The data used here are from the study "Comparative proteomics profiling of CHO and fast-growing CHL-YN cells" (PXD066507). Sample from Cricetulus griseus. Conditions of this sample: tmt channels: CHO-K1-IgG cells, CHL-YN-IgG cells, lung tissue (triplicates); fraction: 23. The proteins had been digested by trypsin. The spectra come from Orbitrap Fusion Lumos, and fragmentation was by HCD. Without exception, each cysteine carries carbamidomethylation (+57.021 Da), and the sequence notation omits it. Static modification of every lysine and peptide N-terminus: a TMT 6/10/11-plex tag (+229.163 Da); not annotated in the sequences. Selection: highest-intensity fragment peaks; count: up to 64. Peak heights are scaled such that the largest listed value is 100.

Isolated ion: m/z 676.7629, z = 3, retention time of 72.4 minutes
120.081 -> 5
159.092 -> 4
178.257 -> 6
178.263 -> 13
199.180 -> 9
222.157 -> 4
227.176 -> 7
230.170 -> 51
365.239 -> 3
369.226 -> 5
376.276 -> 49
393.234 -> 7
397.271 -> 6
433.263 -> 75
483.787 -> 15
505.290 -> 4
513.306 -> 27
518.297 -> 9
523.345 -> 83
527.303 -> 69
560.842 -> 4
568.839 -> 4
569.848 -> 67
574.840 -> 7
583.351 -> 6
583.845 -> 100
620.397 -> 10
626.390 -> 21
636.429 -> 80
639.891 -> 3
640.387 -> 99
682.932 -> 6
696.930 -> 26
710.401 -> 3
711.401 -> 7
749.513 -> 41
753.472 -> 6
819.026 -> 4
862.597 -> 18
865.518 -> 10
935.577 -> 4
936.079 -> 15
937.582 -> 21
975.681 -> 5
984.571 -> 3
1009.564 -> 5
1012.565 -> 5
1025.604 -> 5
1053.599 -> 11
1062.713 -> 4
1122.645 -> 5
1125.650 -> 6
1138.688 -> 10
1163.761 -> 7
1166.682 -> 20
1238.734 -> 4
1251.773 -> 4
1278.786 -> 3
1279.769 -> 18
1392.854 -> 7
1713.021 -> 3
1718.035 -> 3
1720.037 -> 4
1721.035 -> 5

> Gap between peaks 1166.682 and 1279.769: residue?
The gap is 113.087, which matches leucine or isoleucine (L/I), residue mass 113.084.

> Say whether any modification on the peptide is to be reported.
The answer is no.

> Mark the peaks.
[(376.276, "y1"), (523.345, "y2"), (636.429, "y3"), (749.513, "y4"), (862.597, "y5"), (975.681, "y6"), (1062.713, "y7"), (1163.761, "y8"), (1278.786, "y9"), (639.891, "y9++"), (393.234, "b1"), (865.518, "b3"), (433.263, "b3++"), (483.787, "b4++"), (1053.599, "b5"), (527.303, "b5++"), (1166.682, "b6"), (583.845, "b6++"), (1279.769, "b7"), (640.387, "b7++"), (1392.854, "b8"), (696.930, "b8++"), (753.472, "b9++"), (518.297, "b5-H2O++"), (574.840, "b6-H2O++"), (365.239, "a1"), (1025.604, "a5"), (1138.688, "a6"), (1251.773, "a7"), (199.180, "int LL-CO"), (227.176, "int LL"), (120.081, "imm F"), (230.170, "whole tag")]

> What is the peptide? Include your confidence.
1. YKDTSLLILFK 99%

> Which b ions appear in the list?
b1, b3, b4, b5, b6, b7, b8 and b9.

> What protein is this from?
Lupus La protein homolog (Ssb, G3GU92), residues 175 to 185.

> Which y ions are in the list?
y1, y2, y3, y4, y5, y6, y7, y8 and y9.

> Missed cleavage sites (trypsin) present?
missed=1; after K2.